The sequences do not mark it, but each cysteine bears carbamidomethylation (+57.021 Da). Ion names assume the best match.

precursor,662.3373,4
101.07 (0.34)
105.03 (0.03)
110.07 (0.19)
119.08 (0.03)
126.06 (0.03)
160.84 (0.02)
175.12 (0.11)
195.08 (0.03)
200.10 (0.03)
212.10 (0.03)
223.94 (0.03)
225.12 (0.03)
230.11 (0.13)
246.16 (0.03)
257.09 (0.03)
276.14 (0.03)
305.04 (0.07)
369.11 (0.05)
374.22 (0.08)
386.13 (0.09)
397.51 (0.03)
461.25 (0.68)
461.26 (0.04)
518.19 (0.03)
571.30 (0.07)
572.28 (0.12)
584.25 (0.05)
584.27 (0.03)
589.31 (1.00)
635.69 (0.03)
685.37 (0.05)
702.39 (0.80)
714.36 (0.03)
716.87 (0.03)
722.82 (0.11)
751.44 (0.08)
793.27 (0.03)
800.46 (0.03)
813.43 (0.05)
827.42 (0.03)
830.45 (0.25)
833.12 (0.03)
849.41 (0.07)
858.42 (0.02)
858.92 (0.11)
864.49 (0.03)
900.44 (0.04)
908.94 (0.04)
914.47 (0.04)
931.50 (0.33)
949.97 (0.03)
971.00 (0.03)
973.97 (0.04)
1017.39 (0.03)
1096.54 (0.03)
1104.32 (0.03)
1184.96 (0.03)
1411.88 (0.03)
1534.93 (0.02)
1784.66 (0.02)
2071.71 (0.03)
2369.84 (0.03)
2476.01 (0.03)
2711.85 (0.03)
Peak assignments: 175.12 y1 +R | 246.16 y2 +A | 374.22 y3 +Q | 461.25 y4 +S | 589.31 y5 +Q | 702.39 y6 +L | 830.45 y7 +Q | 931.50 y8 +T | 276.14 b2 +QF | 714.36 b6 | 813.43 b7 +V | 914.47 b8 +T | 858.42 b15^2 | 908.94 b16^2 +T | 571.30 y5-H2O | 572.28 y5-NH3 | 685.37 y6-NH3 | 584.25 b5-NH3 | 849.41 b15-H2O^2 | 101.07 a1 | 200.10 internal AQ | 212.10 internal QT-H2O | 230.11 internal QT | 518.19 internal PSDM(ox)A | 110.07 imm. H
Proposed peptide: QFTSHLVTRPSDM(ox)AQTQLQSQAR
Certainty: 99%
Other candidates: none
Modified residues: oxidation on M13 | Calculated monoisotopic mass: 2645.2980 Da | Error: +8.3 ppm | Backbone bonds with an ion: 12 of 22 | Protein's organism: Homo sapiens | Precursor neutral mass: 2645.320 Da

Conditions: Biological source: Homo sapiens. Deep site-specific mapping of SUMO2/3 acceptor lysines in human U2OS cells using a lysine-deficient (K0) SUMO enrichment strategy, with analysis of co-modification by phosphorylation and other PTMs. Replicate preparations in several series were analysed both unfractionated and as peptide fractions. Conditions of this sample: strain: U2OS; material: cells; method: Q Exactive HF; fraction: F5. Cleaved with trypsin. Ion dissociation was performed by HCD.